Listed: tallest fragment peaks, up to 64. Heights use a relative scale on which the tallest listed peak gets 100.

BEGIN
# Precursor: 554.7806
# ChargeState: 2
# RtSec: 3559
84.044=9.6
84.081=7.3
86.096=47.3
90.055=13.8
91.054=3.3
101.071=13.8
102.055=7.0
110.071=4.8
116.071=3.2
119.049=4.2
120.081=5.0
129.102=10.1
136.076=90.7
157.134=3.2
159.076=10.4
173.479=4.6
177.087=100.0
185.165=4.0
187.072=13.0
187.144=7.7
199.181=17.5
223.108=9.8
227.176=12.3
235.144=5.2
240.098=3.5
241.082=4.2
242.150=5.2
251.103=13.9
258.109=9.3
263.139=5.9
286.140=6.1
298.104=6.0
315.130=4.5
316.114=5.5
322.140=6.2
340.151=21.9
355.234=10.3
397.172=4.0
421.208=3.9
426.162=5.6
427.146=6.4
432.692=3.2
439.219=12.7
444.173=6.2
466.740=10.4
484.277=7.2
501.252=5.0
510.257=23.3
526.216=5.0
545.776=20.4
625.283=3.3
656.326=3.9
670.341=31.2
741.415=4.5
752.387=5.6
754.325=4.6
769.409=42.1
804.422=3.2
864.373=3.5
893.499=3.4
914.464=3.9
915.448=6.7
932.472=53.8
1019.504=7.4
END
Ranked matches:
1) LLQEGEVYSA	99%
Mods: none; Monoisotopic mass: 1107.5448 Da; Intensity explained: 83%; Bond coverage: 7 of 9; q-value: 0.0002; Source protein: Pre-mRNA-processing-splicing factor 8 (PRPF8, Q6P2Q9); Location: 2319-2328; Measured neutral mass: 1107.547 Da; Order taken from the database: G5-E6
Fragment assignments:
| m/z | ion |
|---|---|
| 84.044 | immonium E-H2O |
| 86.096 | immonium L/I |
| 90.055 | y1 |
| 101.071 | immonium Q |
| 102.055 | immonium E |
| 136.076 | immonium Y |
| 159.076 | y2-H2O |
| 177.087 | y2 |
| 187.072 | int EG |
| 199.181 | a2 |
| 223.108 | int YS-CO |
| 227.176 | b2 |
| 235.144 | int VY-CO |
| 240.098 | int QE-H2O |
| 242.150 | int LQ |
| 251.103 | int YS |
| 258.109 | int QE |
| 263.139 | int VY |
| 286.140 | int GEV |
| 298.104 | int EGE-H2O |
| 315.130 | int QEG |
| 316.114 | int EGE |
| 322.140 | y3-H2O |
| 340.151 | y3 |
| 355.234 | b3 |
| 421.208 | y4-H2O |
| 439.219 | y4 |
| 444.173 | int QEGE |
| 484.277 | b4 |
| 545.776 | prec-H2O²⁺ |
| 625.283 | y6 |
| 670.341 | b6 |
| 741.415 | a7 |
| 752.387 | b7-NH3 |
| 754.325 | y7 |
| 769.409 | b7 |
| 864.373 | y8-H2O |
| 914.464 | b8-H2O |
| 915.448 | b8-NH3 |
| 932.472 | b8 |
| 1019.504 | b9 |

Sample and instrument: Sampled organism(s): Homo sapiens. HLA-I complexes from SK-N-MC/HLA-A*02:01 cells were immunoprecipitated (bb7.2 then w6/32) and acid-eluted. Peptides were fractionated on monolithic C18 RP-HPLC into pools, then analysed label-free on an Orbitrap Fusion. The sample: run type: fraction series; strain: SK-N-MC expressing HLA-A*02:01; material: cells; health: Ewing sarcoma; treatment: interferon gamma; dose: 100 IU/mL; time: 24 h; extract: HLA class I peptides (bb7.2 immunoprecipitation); fraction: 5. Which protease was used? None; the peptides were measured undigested. The fragmentation method was HCD, and the measurements were made on Orbitrap Fusion.